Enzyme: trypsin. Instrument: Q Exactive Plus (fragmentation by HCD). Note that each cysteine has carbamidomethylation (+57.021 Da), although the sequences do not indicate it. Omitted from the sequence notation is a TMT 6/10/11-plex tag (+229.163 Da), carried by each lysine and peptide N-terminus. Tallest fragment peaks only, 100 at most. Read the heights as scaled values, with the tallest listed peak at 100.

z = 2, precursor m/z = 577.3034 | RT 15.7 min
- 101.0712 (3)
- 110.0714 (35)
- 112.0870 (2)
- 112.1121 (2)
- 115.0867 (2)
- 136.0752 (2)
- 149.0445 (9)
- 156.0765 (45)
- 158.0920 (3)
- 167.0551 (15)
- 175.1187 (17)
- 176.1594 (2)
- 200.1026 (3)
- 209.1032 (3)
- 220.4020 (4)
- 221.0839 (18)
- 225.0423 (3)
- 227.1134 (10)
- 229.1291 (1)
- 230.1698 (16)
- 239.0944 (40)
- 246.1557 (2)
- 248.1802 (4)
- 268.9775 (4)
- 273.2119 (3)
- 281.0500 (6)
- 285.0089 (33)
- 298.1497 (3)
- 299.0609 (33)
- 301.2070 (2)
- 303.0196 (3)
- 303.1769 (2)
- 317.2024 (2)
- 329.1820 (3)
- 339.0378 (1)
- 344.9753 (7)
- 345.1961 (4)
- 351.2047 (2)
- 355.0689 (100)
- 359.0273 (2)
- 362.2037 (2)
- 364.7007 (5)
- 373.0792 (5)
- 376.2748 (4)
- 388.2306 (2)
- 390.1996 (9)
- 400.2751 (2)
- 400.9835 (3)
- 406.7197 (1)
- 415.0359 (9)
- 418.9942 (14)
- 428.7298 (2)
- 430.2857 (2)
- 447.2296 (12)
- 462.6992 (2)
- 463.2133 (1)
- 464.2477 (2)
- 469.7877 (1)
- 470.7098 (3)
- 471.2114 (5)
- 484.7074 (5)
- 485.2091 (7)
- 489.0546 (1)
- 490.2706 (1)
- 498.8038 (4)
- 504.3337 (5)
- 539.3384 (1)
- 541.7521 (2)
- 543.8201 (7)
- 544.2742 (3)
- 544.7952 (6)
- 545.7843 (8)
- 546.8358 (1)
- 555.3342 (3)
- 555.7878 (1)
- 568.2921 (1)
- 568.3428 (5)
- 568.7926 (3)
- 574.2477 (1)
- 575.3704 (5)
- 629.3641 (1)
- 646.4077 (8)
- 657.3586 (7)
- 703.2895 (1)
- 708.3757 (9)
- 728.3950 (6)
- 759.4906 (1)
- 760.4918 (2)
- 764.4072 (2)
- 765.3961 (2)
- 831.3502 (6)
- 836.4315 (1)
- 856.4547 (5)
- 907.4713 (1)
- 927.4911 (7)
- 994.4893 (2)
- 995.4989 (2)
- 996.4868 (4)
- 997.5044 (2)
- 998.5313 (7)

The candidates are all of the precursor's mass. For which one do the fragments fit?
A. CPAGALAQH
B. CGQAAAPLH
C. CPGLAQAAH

C: CPGLAQAAH. Matched b and y ions per candidate: 4 for A, 5 for B and 11 for C.

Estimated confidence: confident, 99%
Labelled peaks:
m/z 101.0712: imm. Q
m/z 110.0714: imm. H
m/z 156.0765: y1+
m/z 209.1032: y2-H2O+
m/z 227.1134: y2+
m/z 230.1698: tag ion
m/z 298.1497: y3+
m/z 362.2037: a1+
m/z 390.1996: b1+
m/z 544.2742: b3+
m/z 568.2921: precursor-H2O++
m/z 568.7926: precursor-NH3++
m/z 629.3641: a4+
m/z 657.3586: b4+
m/z 728.3950: b5+
m/z 764.4072: y8+
m/z 856.4547: b6+
m/z 927.4911: b7+
m/z 998.5313: b8+